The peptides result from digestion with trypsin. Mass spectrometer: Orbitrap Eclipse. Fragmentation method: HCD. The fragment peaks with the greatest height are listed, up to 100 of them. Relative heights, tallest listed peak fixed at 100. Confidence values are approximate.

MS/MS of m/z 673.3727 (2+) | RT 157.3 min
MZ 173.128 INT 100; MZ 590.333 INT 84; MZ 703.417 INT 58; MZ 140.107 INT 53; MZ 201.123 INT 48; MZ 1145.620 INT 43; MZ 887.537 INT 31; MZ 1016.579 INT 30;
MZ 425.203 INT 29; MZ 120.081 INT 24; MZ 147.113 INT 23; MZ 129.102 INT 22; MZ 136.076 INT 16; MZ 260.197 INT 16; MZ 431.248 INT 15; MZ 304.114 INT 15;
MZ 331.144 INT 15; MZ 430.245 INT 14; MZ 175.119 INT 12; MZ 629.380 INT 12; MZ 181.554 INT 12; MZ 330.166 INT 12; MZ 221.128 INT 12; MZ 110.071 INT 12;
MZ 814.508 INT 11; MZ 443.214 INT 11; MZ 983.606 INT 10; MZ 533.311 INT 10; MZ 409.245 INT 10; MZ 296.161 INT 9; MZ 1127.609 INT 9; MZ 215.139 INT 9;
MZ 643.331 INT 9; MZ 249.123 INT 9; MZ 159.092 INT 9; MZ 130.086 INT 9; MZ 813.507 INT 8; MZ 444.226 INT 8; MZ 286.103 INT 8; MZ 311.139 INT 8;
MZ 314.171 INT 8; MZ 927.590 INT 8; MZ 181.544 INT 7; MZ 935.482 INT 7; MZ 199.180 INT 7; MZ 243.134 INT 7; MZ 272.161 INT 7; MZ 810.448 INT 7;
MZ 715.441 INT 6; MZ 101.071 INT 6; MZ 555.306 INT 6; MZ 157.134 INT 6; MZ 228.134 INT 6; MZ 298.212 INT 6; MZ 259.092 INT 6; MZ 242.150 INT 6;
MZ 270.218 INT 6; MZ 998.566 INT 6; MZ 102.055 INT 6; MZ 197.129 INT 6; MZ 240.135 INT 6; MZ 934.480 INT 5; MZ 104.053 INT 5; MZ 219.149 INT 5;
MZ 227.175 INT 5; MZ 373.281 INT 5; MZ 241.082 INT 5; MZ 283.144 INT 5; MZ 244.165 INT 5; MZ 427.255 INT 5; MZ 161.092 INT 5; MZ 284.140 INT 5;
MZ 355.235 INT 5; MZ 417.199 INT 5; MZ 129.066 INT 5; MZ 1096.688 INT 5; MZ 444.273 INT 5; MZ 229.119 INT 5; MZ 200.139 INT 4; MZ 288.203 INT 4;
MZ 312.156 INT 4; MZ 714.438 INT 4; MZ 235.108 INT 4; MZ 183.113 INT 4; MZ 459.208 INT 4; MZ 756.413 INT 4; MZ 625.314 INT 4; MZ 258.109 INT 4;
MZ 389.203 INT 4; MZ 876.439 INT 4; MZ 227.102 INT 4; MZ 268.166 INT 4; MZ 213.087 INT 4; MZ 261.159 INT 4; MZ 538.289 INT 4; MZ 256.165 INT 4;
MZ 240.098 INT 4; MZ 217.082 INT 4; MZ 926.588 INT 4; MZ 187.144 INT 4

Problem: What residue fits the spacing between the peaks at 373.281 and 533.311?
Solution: gap=160.030; residue=cysteine (C) with carbamidomethylation; residue mass=160.031

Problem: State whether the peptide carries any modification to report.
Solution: Yes, the peptide bears propionylation on K5 and carbamidomethylation on C8.

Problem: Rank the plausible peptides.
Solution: SLEEK[Propionyl]IGC[Carbamidomethyl]LLK - 90%

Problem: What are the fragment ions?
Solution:
a2 173.128
y5 590.333
y6 703.417
b2 201.123
y9 1145.620
y7 887.537
y8 1016.579
int(EEK[Propionyl]-H2O) 425.203
y1 147.113
y1-H2O 129.102
y2 260.197
int(IGC[Carbamidomethyl]) 331.144
b3 330.166
int(EEK[Propionyl]) 443.214
y4 533.311
int(EK[Propionyl]I-H2O) 409.245
int(EK[Propionyl]-H2O) 296.161
y9-H2O 1127.609
int(LE-CO) 215.139
b5 643.331
y1-NH3 130.086
int(IGC[Carbamidomethyl]L) 444.226
int(EK[Propionyl]) 314.171
int(LL-CO) 199.180
int(LE) 243.134
int(K[Propionyl]I) 298.212
int(EE) 259.092
int(K[Propionyl]I-CO) 270.218
y8-H2O 998.566
E immonium 102.055
int(LL) 227.175
y3 373.281
int(EE-H2O) 241.082
int(EK[Propionyl]I) 427.255
int(K[Propionyl]IG) 355.235
y7^2 444.273
b3-H2O 312.156
b2-H2O 183.113
b4 459.208
b6 756.413
b5-H2O 625.314